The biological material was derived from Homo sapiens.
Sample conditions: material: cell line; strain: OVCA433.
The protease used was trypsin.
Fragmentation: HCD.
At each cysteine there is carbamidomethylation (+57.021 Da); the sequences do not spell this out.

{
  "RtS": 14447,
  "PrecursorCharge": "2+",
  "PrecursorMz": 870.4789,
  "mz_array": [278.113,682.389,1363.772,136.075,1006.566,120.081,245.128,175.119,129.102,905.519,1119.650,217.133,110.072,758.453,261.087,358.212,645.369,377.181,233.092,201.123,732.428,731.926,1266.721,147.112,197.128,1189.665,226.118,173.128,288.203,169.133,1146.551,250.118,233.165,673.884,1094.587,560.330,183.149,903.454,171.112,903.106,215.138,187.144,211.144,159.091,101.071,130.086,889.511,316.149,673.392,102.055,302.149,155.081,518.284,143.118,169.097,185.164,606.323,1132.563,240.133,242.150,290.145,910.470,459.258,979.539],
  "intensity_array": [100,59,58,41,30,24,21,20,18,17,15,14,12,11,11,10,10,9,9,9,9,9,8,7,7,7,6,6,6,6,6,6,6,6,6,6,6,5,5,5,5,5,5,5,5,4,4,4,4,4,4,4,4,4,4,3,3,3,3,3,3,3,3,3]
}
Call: YNVPFLTFINKLDR - 99%
Modified residues: none
Molecular formula: C83H126N20O21
Monoisotopic mass: 1738.9406 Da
Precursor mass error: +1.5 ppm
Explained intensity: 72%
Backbone bonds with an ion: 10 of 13
Protein match: Elongation factor G, mitochondrial (GFM1, Q96RP9)
Residues: 165-178
Species: Homo sapiens
Residues the ladder does not order: Y1-N2, N10-L12
Fragment matches:
* 278.11 = b2
* 682.39 = y11++
* 1363.77 = y11
* 136.08 = immonium Y
* 1006.57 = y8
* 120.08 = immonium F
* 245.13 = int. PF
* 175.12 = y1
* 905.52 = y7
* 1119.65 = y9
* 217.13 = int. PF-CO
* 758.45 = y6
* 261.09 = b2-NH3
* 358.21 = int. PFL
* 645.37 = y5
* 377.18 = b3
* 732.43 = y12++ M+1
* 731.93 = y12++
* 1266.72 = y10
* 197.13 = int. VP
* 169.13 = int. VP-CO
* 250.12 = a2
* 560.33 = y9++
* 215.14 = int. LT
* 187.14 = int. LT-CO
* 606.32 = int. PFLTF
* 290.15 = y2
* 459.26 = int. PFLT